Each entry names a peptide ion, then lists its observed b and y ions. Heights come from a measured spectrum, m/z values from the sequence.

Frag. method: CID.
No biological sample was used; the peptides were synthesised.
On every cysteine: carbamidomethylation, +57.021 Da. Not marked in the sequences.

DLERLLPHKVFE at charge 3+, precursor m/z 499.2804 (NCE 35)
378.706 / 1.000 (y6²⁺)
756.404 / 0.730 (y6)
627.346 / 0.720 (b5)
740.430 / 0.530 (b6)
487.775 / 0.300 (b8²⁺)
634.362 / 0.290 (y10²⁺)
674.890 / 0.290 (b11²⁺)
601.356 / 0.230 (b10²⁺)
659.351 / 0.130 (y5)
569.840 / 0.120 (y9²⁺)
314.177 / 0.110 (b5²⁺)
370.719 / 0.100 (b6²⁺)
522.292 / 0.090 (y4)
551.822 / 0.090 (b9²⁺)
419.245 / 0.080 (b7²⁺)
514.262 / 0.080 (b4)
295.129 / 0.070 (y2)
229.118 / 0.060 (b2)
690.904 / 0.060 (y11²⁺)
330.179 / 0.050 (y5²⁺)
435.248 / 0.050 (y7²⁺)
148.060 / 0.030 (y1)
358.161 / 0.030 (b3)
257.635 / 0.020 (b4²⁺)
261.650 / 0.010 (y4²⁺)
394.197 / 0.010 (y3)
491.790 / 0.010 (y8²⁺)

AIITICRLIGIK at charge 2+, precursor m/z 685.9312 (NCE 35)
1054.644 / 1.000 (b9)
593.871 / 0.930 (y10²⁺)
1224.750 / 0.610 (b11)
1111.666 / 0.560 (b10)
1073.650 / 0.530 (y9)
859.518 / 0.480 (y7)
317.218 / 0.410 (y3)
537.329 / 0.400 (y9²⁺)
941.560 / 0.320 (b8)
972.602 / 0.280 (y8)
828.476 / 0.190 (b7)
1186.734 / 0.190 (y10)
430.302 / 0.170 (y4)
650.413 / 0.140 (y11²⁺)
699.488 / 0.120 (y6)
399.260 / 0.100 (b4)
486.805 / 0.080 (y8²⁺)
543.386 / 0.080 (y5)
556.336 / 0.080 (b10²⁺)
414.742 / 0.070 (b7²⁺)
298.213 / 0.060 (b3)
260.197 / 0.050 (y2)
612.878 / 0.050 (b11²⁺)
471.284 / 0.030 (b8²⁺)
512.344 / 0.030 (b5)
672.375 / 0.030 (b6)
527.826 / 0.020 (b9²⁺)

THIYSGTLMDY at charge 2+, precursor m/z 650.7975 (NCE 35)
1004.487 / 1.000 (b9)
560.261 / 0.960 (b10²⁺)
873.446 / 0.730 (b8)
297.108 / 0.630 (y2)
1119.514 / 0.480 (b10)
428.149 / 0.400 (y3)
760.362 / 0.310 (b7)
515.261 / 0.190 (b4)
541.233 / 0.160 (y4)
502.747 / 0.140 (b9²⁺)
786.334 / 0.140 (y7)
437.227 / 0.100 (b8²⁺)
602.293 / 0.100 (b5)
352.198 / 0.070 (b3)
642.280 / 0.070 (y5)
699.302 / 0.050 (y6)
659.315 / 0.040 (b6)
239.114 / 0.030 (b2)
949.397 / 0.030 (y8)
1062.481 / 0.020 (y9)

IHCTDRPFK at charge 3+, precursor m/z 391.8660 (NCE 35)
462.224 / 1.000 (y7²⁺)
530.753 / 0.480 (y8²⁺)
251.150 / 0.230 (b2)
514.243 / 0.130 (b8²⁺)
274.171 / 0.080 (y4²⁺)
547.335 / 0.030 (y4)
627.255 / 0.030 (b5)
147.113 / 0.020 (y1)
382.208 / 0.020 (y6²⁺)
411.181 / 0.010 (b3)
440.708 / 0.010 (b7²⁺)
662.362 / 0.010 (y5)
763.410 / 0.010 (y6)

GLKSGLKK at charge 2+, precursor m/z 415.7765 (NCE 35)
684.440 / 1.000 (b7)
532.345 / 0.940 (y5)
330.724 / 0.650 (y6²⁺)
556.345 / 0.440 (b6)
660.440 / 0.380 (y6)
147.113 / 0.320 (y1)
386.240 / 0.200 (b4)
445.313 / 0.180 (y4)
387.266 / 0.150 (y7²⁺)
388.292 / 0.110 (y3)
171.113 / 0.090 (b2)
299.208 / 0.080 (b3)
342.724 / 0.060 (b7²⁺)
275.208 / 0.050 (y2)
443.261 / 0.050 (b5)

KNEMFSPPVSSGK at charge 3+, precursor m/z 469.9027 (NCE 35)
336.190 / 1.000 (y7²⁺)
737.329 / 0.430 (b6)
574.320 / 0.320 (y6)
379.706 / 0.290 (y8²⁺)
671.372 / 0.290 (y7)
369.168 / 0.260 (b6²⁺)
650.297 / 0.170 (b5)
417.694 / 0.110 (b7²⁺)
503.228 / 0.060 (b4)
758.404 / 0.060 (y8)
453.240 / 0.050 (y9²⁺)
325.652 / 0.030 (b5²⁺)
378.198 / 0.020 (y4)
477.267 / 0.020 (y5)
515.755 / 0.020 (b9²⁺)
287.663 / 0.010 (y6²⁺)
372.188 / 0.010 (b3)

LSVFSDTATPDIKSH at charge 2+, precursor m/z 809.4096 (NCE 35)
696.367 / 1.000 (y6)
797.415 / 0.360 (y7)
969.500 / 0.360 (y9)
1171.559 / 0.310 (y11)
709.352 / 0.300 (y13²⁺)
868.452 / 0.280 (y8)
659.817 / 0.240 (y12²⁺)
484.288 / 0.230 (y4)
1084.527 / 0.210 (y10)
752.868 / 0.170 (y14²⁺)
1462.742 / 0.170 (b14)
922.452 / 0.150 (b9)
371.204 / 0.120 (y3)
731.875 / 0.120 (b14²⁺)
1318.627 / 0.110 (y12)
750.367 / 0.090 (b7)
1247.615 / 0.090 (b12)
485.254 / 0.070 (y9²⁺)
1134.531 / 0.070 (b11)
586.283 / 0.060 (y11²⁺)
599.315 / 0.060 (y5)
649.319 / 0.060 (b6)
688.359 / 0.040 (b13²⁺)
821.404 / 0.040 (b8)
1375.710 / 0.040 (b13)
243.109 / 0.030 (y2)
447.260 / 0.030 (b4)
542.767 / 0.030 (y10²⁺)
300.192 / 0.020 (b3)
399.211 / 0.020 (y7²⁺)
1019.504 / 0.020 (b10)
1417.696 / 0.020 (y13)
434.730 / 0.010 (y8²⁺)

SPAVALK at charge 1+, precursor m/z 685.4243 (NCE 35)
539.319 / 1.000 (b6)
426.235 / 0.930 (b5)
331.234 / 0.400 (y3)
430.302 / 0.370 (y4)
355.198 / 0.210 (b4)
501.340 / 0.210 (y5)
256.129 / 0.160 (b3)
598.392 / 0.070 (y6)
260.197 / 0.060 (y2)

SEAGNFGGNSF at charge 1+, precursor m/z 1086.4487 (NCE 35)
870.374 / 1.000 (y9)
921.370 / 0.700 (b10)
628.273 / 0.650 (y6)
799.337 / 0.610 (y8)
834.338 / 0.450 (b9)
606.252 / 0.290 (b6)
742.315 / 0.150 (y7)
720.295 / 0.100 (b8)
663.273 / 0.090 (b7)
481.204 / 0.080 (y5)
424.183 / 0.050 (y4)
459.183 / 0.010 (b5)
999.417 / 0.010 (y10)

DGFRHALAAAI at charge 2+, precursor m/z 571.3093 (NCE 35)
505.762 / 1.000 (b10²⁺)
470.243 / 0.950 (b9²⁺)
434.725 / 0.490 (b8²⁺)
513.796 / 0.270 (y10²⁺)
458.297 / 0.150 (y5)
797.405 / 0.120 (b7)
399.206 / 0.080 (b7²⁺)
868.442 / 0.080 (b8)
939.480 / 0.060 (b9)
684.321 / 0.050 (b6)
342.664 / 0.030 (b6²⁺)
476.225 / 0.030 (b4)
1010.517 / 0.030 (b10)
203.139 / 0.020 (y2)
274.176 / 0.020 (y3)
345.213 / 0.020 (y4)
485.285 / 0.020 (y9²⁺)
529.334 / 0.020 (y6)
613.284 / 0.020 (b5)
666.393 / 0.020 (y7)

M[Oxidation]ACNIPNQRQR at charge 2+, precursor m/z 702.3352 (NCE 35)
606.237 / 1.000 (b5)
798.433 / 0.517 (y6)
593.299 / 0.448 (y9²⁺)
628.817 / 0.379 (y10²⁺)
1229.551 / 0.345 (b10)
493.153 / 0.310 (b4)
513.284 / 0.276 (y8²⁺)
911.517 / 0.276 (y7)
1101.493 / 0.241 (b9)
303.178 / 0.207 (y2)
399.720 / 0.207 (y6²⁺)
456.262 / 0.172 (y7²⁺)
459.279 / 0.172 (y3)
587.337 / 0.138 (y4)
379.110 / 0.069 (b3)
1025.560 / 0.034 (y8)